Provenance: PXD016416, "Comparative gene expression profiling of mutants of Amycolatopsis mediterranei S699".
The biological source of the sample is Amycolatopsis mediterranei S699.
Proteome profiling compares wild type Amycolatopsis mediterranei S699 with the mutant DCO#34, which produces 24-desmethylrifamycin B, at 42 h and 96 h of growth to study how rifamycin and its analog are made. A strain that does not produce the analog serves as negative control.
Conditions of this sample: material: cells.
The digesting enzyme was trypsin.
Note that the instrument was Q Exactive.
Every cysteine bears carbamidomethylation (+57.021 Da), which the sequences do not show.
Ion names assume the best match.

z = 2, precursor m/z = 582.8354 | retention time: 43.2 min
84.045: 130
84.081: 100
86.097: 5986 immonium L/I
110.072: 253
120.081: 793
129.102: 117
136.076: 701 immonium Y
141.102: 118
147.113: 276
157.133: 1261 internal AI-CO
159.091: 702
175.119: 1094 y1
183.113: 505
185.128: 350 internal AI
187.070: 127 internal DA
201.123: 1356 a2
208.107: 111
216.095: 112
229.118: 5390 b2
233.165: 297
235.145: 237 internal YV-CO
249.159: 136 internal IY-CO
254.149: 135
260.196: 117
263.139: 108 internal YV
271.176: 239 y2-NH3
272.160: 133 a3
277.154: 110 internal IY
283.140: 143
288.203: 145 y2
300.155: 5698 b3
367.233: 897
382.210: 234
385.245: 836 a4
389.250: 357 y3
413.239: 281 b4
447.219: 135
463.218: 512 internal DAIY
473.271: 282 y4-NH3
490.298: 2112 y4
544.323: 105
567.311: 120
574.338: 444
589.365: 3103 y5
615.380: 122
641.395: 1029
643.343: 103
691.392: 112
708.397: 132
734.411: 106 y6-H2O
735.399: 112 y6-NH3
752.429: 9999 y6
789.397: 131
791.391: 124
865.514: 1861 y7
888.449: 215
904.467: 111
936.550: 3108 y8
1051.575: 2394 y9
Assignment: IDAIYVTTLR
Match confidence: secure, 99%
Modifications: none
Calculated monoisotopic mass: 1163.6550 Da
Precursor error: +1.0 ppm
Share of listed intensity explained: 86%
Bond coverage: 9 of 9
Protein: Phosphoglycerate mutase (RAM_31260, A0A9R0P1P7)
Observed mass: 1163.656 Da
Stretches of unproven order: none